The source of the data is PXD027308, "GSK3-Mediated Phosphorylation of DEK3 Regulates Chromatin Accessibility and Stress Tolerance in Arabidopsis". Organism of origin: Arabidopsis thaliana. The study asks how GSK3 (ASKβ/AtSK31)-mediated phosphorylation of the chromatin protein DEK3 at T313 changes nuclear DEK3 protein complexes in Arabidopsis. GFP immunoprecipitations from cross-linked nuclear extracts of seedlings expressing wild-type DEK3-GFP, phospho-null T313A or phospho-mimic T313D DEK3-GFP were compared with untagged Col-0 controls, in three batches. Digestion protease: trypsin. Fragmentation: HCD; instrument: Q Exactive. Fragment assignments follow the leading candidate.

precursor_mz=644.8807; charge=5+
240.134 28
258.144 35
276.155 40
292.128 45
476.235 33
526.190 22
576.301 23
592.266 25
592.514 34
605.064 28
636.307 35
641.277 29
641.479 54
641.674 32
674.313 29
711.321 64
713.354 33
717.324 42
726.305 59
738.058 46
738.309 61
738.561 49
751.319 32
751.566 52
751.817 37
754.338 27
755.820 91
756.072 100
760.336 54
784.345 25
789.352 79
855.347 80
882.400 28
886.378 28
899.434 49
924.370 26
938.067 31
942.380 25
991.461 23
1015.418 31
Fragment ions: y2-H2O = 258.144; y2 = 276.155; y4 = 476.235; prec-H2O^5 = 641.277; prec-NH3^5 = 641.479; prec-NH3^5 iso1 = 641.674; y16+++ = 674.313; y17+++ = 717.324; b7 = 726.305; y18+++ = 760.336; y19+++ = 789.352; b8 = 855.347; y14++ = 882.400; b9-H2O = 924.370; y23+++ = 938.067; b9 = 942.380; y8 = 991.461
Sequence: SLAHSDDESEEEKEEEEKQEEEKAEEK [90%]
Theoretical neutral mass: 3219.3699 Da
Error: -0.9 ppm
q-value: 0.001
Observed mass: 3219.367 Da
Residues whose order the peaks leave open: S1-H4, S5-D7, E12-K13, E14-Q19, E20-K23, A24-E25, E26-K27